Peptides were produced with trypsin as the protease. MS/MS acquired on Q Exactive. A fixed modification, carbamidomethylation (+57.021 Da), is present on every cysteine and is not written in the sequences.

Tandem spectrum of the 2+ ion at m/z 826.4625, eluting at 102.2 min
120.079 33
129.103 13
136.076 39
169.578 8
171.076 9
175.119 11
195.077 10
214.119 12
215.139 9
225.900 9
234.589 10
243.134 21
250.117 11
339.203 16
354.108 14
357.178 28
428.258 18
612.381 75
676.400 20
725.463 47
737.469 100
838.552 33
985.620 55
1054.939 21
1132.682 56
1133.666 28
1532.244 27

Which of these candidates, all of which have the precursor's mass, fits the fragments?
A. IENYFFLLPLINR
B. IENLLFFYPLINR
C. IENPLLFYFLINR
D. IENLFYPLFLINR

Final answer: A, IENYFFLLPLINR. b and y ions with a match: 8 for A, 4 for B, 3 for C and 3 for D.

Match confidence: very high, 99%
Peak labels: 612.381: y(5), 1132.682: y(9), 985.620: y(8), 725.463: y(6), 136.076: Y immonium, 120.079: F immonium, 838.552: y(7), 357.178: b(3), 243.134: b(2), 175.119: y(1), 215.139: a(2)